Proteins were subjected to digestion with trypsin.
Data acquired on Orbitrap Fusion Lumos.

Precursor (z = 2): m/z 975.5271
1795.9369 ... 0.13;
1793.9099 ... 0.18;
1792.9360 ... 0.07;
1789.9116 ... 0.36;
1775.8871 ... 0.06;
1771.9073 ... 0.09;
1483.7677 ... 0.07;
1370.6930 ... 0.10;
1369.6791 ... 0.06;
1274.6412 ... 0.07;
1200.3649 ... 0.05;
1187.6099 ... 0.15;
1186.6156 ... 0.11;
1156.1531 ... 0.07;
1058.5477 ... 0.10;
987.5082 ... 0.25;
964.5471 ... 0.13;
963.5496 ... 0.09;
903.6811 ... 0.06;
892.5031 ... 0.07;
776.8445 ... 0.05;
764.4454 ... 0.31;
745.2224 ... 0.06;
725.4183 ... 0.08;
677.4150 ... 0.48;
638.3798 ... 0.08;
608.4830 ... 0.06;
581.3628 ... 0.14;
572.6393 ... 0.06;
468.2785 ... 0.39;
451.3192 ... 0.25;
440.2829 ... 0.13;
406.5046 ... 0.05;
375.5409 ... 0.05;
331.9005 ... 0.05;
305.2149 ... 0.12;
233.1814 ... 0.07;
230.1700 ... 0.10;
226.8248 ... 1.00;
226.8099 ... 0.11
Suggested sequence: (tmtpro)-YLGSFDAQSPEK(tmtpro) (prob. 99%)
Modifications: a TMTpro tag on the N-terminus and a TMTpro tag on K12 | Elemental formula: C76[13C]14H138N16[15N]4O27 | Monoisotopic mass: 1949.0391 Da | Share of listed intensity explained: 49% | Backbone bonds with an ion: 10 of 11 | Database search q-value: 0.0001
Matched peaks: 305.21 -> whole tag | 440.28 -> a1 | 451.32 -> y1 | 468.28 -> b1 | 581.36 -> b2 | 638.38 -> b3 | 677.42 -> y3 | 725.42 -> b4 | 764.45 -> y4 | 892.50 -> y5 | 963.55 -> y6 | 987.51 -> b6 | 1058.55 -> b7 | 1186.62 -> b8 | 1187.61 -> b8 isotope | 1369.68 -> y10 | 1370.69 -> b10